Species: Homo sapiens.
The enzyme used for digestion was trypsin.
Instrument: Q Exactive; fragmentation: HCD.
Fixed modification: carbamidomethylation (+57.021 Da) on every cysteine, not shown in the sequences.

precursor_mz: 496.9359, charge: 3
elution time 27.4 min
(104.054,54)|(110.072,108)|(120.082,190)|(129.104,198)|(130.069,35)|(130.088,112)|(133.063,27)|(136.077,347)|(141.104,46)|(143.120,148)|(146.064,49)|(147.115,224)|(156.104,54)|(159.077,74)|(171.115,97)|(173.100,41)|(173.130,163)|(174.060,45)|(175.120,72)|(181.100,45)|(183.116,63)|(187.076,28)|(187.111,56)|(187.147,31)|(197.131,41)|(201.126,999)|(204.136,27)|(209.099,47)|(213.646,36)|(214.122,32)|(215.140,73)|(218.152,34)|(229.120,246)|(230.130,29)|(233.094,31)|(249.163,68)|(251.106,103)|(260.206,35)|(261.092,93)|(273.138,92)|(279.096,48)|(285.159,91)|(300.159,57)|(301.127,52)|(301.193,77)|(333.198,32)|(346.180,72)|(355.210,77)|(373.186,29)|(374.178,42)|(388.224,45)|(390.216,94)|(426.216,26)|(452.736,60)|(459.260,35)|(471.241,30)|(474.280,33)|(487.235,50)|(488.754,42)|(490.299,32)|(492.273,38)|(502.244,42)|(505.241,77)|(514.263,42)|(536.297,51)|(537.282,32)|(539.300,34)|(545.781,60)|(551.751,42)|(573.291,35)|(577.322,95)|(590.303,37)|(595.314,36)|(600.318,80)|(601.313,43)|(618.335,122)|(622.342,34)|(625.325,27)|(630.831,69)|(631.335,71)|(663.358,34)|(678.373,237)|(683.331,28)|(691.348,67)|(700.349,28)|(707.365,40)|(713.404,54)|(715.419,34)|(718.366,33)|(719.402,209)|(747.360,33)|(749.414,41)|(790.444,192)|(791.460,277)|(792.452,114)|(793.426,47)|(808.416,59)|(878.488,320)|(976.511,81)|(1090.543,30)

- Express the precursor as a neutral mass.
  Using (m/z − 1.00728) × 3, the mass is 1487.786 Da.

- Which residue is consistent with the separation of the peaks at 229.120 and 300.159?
  Spacing 71.039 -> alanine (A), residue mass 71.037.

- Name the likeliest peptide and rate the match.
  DIAVNWAGGLHHAK 99%

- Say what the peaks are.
  immonium H = 110.072, y1-H2O = 129.104, y1-NH3 = 130.088, y1 = 147.115, a2 = 201.126, y2 = 218.152, b2 = 229.120, internal AVN = 285.159, b3 = 300.159, y3 = 355.210, internal AVNW = 471.241, y9^2+ = 488.754, y4 = 492.273, y10^2+ = 545.781, y11^2+ = 595.314, y12^2+ = 630.831, y12^2+ 13C = 631.335, y7 = 719.402, y8 = 790.444, y9 = 976.511, y10 = 1090.543

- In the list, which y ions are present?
  y1, y2, y3, y4, y7, y8, y9, y10, y11 and y12.

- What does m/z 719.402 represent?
  The peak at m/z 719.402 is y7: the last 7 residues (GGLHHAK), charge 1+.